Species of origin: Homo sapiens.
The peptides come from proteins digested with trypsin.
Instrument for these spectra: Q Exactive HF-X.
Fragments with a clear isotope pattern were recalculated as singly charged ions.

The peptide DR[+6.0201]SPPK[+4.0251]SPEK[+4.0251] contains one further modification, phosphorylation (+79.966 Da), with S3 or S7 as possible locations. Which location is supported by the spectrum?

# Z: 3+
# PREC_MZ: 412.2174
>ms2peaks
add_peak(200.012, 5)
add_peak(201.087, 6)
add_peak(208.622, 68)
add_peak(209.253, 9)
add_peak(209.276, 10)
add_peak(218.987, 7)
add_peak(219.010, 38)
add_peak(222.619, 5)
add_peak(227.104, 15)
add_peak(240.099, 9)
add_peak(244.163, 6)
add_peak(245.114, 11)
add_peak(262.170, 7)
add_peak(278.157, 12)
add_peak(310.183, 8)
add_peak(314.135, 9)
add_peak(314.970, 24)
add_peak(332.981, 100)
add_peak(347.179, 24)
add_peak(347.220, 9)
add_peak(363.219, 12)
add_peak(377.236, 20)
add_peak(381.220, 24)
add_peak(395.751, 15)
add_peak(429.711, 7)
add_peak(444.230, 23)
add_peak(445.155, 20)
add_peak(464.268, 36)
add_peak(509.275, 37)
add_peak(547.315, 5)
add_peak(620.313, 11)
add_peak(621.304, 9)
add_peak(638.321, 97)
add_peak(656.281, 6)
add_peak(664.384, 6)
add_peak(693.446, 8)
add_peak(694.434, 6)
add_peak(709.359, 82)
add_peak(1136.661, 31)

y(7)++ at 395.751, b(3) at 445.155 and y(4) at 464.268 will fit S3 but will not fit S7. The site of modification is S3; the peptide is DR[+6.0201]S[+79.9663]PPK[+4.0251]SPEK[+4.0251].

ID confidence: high
Fragment matches:
ion	m/z
y(4)	464.268
b(3)-H3PO4	347.179
b(4)-H3PO4	444.230
y(3)	377.236
b(3)	445.155
y(7)++	395.751
b(2)	278.157
y(6)++	347.220
internal SPE	314.135
y(6)	693.446
y(2)-H2O	262.170
b(7)++	429.711
b(4)-H3PO4++	222.619